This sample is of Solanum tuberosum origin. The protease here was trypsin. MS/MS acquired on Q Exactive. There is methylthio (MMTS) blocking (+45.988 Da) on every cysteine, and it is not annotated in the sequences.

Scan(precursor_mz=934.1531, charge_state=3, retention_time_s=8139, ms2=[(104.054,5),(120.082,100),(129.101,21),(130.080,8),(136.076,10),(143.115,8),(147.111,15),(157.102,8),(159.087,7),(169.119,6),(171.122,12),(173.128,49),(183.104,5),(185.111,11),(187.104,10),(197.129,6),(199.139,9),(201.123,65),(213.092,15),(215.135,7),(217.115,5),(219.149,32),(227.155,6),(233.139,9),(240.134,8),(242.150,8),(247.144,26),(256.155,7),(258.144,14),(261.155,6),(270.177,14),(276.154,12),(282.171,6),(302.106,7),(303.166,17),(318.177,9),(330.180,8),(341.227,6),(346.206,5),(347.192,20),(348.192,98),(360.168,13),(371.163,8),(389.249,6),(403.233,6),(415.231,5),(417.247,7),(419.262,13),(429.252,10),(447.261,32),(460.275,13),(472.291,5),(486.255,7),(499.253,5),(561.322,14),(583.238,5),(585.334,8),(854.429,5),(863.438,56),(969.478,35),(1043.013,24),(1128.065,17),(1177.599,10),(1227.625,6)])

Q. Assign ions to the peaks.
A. 147.111 (y1 +K); 276.154 (y2 +E); 347.192 (y3 +A); 460.275 (y4 +L); 561.322 (y5 +T); 1227.625 (y10); 863.438 (y15^2+); 969.478 (y17^2+ +PD); 1043.013 (y18^2+ +F); 1128.065 (y20^2+ +GI); 1177.599 (y21^2+ +V); 201.123 (b2 +SI); 348.192 (b3 +F); 447.261 (b4 +V); 129.101 (y1-H2O); 258.144 (y2-H2O); 854.429 (y15-H2O^2+); 330.180 (b3-H2O); 429.252 (b4-H2O); 585.334 (b6-H2O); 173.128 (a2); 419.262 (a4); 219.149 (int. FV-CO); 247.144 (int. FV); 403.233 (int. FVVG); 415.231 (int. GIFP); 417.247 (int. VGIF); 499.253 (int. PSGEK); 583.238 (int. PDPSGE); 120.082 (imm(F)); 136.076 (imm(Y))

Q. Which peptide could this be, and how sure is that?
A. SIFVVGIFPDPSGEKFENYLTLAEK
Chance of being right: 0.99

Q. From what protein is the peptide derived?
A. Protein disulfide-isomerase (KY290_027189, A0ABQ7UEE6), residues 158 to 182 (not unique: other genes encoding it, 1).